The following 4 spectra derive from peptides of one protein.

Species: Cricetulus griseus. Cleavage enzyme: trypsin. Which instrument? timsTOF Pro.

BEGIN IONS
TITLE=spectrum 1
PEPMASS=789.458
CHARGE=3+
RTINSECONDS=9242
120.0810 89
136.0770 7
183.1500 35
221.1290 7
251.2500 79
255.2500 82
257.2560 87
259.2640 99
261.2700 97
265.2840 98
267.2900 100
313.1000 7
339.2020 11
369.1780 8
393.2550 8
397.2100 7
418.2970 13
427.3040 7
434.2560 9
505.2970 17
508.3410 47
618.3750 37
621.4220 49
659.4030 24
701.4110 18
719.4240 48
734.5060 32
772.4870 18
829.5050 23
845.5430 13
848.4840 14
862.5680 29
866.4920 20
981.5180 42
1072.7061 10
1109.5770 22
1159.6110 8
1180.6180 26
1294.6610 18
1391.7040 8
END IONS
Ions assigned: {"y2": 508.3410, "y3": 621.4220, "y4": 734.5060, "y5": 862.5680, "y7": 1072.7061, "b1": 434.2560, "b2": 505.2970, "b3": 618.3750, "b4": 719.4240, "b5": 866.4920, "b6": 981.5180, "b7": 1109.5770, "b8": 1180.6180, "b9": 1294.6610, "b10": 1391.7040, "y5-NH3": 845.5430, "b4-H2O": 701.4110, "b5-H2O": 848.4840, "int(PIQ)": 339.2020, "immonium F": 120.0810}
Leading candidate: (tmtpro)-EALTFDQANPIQILGK(tmtpro)
Confidence in the match: 0.99

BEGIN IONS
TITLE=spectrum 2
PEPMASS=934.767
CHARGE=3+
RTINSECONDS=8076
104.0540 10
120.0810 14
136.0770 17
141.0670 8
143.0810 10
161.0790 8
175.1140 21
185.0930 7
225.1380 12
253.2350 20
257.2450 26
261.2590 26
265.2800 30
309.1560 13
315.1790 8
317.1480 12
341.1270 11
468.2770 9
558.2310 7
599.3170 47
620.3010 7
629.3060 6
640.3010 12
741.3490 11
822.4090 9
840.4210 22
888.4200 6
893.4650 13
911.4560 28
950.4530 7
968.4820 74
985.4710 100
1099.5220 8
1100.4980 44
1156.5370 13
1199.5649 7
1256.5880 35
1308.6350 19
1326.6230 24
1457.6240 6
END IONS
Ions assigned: {"y6": 640.3010, "y7": 741.3490, "y8": 888.4200, "y9": 985.4710, "y10": 1100.4980, "y11": 1199.5649, "y12": 1256.5880, "b1": 468.2770, "b2": 599.3170, "b5": 840.4210, "b6": 911.4560, "b7": 968.4820, "b8": 1099.5220, "b9": 1156.5370, "y2-NH3++": 161.0790, "b5-H2O": 822.4090, "immonium M": 104.0540, "immonium F": 120.0810, "immonium Y": 136.0770}
Leading candidate: (tmtpro)-YMPGSAGMGTSMAGVDPFTGSSAYR
Confidence in the match: 0.99

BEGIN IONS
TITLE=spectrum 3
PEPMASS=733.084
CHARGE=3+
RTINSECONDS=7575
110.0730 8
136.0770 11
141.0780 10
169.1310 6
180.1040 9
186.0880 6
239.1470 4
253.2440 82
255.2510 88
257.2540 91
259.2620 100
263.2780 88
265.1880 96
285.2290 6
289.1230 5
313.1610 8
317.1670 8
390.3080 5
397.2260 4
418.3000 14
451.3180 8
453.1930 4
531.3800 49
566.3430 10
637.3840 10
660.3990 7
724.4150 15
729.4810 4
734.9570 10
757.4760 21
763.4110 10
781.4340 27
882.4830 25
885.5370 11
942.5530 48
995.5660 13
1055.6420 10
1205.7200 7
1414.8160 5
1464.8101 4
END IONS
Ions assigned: {"y1": 451.3180, "y2": 566.3430, "y3": 637.3840, "y4": 724.4150, "y5": 781.4340, "y6": 882.4830, "y7": 995.5660, "b1": 418.3000, "b2": 531.3800, "b4": 757.4760, "b5": 885.5370, "b6": 942.5530, "b7": 1055.6420, "a1": 390.3080, "a4": 729.4810}
Leading candidate: (tmtpro)-ILPEQGLM(ox)LTGSADK(tmtpro)
Confidence in the match: 0.99

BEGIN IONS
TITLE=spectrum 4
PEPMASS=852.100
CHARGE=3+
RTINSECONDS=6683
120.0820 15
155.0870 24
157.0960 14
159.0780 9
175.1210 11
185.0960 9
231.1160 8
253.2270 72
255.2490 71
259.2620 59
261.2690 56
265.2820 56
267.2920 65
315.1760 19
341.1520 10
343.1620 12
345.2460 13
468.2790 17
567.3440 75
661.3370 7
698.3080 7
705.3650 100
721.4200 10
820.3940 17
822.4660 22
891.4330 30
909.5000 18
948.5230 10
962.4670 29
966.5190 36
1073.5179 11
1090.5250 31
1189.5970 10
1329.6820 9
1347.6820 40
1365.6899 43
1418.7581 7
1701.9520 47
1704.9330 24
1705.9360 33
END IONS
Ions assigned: {"y1": 175.1210, "y7": 705.3650, "y8": 820.3940, "y9": 891.4330, "y10": 962.4670, "y11": 1090.5250, "y12": 1189.5970, "b1": 468.2790, "b2": 567.3440, "b4": 721.4200, "b5": 822.4660, "b6": 909.5000, "b7": 966.5190, "b11": 1365.6899, "b11-H2O": 1347.6820, "int(GT)": 159.0780, "int(PGTS)": 343.1620, "immonium F": 120.0820}
Leading candidate: (tmtpro)-YVPGTSGPSNTVQAADPFTGAGR
Confidence in the match: 0.99

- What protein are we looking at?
  Phospholipase A-2-activating protein (Plaa, G3HH63).

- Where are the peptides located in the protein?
  ILPEQGLMLTGSADK (159-173), YVPGTSGPSNTVQAADPFTGAGR (477-499), YMPGSAGMGTSMAGVDPFTGSSAYR (500-524), EALTFDQANPIQILGK (539-554).

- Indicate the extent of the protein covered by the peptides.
  Together they cover 79 out of 795 residues (10%).